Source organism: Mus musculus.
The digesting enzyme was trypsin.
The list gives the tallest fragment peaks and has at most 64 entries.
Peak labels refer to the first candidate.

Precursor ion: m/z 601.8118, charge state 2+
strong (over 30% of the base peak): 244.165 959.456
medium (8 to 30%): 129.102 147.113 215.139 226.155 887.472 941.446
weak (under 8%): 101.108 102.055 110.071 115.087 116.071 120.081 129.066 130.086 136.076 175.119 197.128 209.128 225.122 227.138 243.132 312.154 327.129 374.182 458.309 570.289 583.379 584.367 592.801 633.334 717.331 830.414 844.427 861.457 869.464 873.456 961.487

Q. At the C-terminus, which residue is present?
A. Residue: lysine (K).

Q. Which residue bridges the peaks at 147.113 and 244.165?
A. A gap of 97.052 fits proline (P), residue mass 97.053.

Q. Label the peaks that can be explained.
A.
| m/z | ion |
|---|---|
| 147.113 | y1+ +K |
| 244.165 | y2+ +P |
| 570.289 | y5+ +PND |
| 873.456 | y7+ +FR |
| 243.132 | b2+ +EI |
| 633.334 | b5+ +SFR |
| 844.427 | b7+ +PN |
| 959.456 | b8+ +D |
| 129.102 | y1-H2O+ |
| 130.086 | y1-NH3+ |
| 226.155 | y2-H2O+ |
| 227.138 | y2-NH3+ |
| 225.122 | b2-H2O+ |
| 312.154 | b3-H2O+ |
| 941.446 | b8-H2O+ |
| 102.055 | a1+ |
| 215.139 | a2+ |
| 592.801 | precursor-H2O++ |
| 327.129 | int PND |
| 101.108 | imm(K) |
| 120.081 | imm(F) |

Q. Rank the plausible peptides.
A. EISFRPNDPK
Reliability: 99%

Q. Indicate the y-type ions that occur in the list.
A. y1, y2, y5 and y7.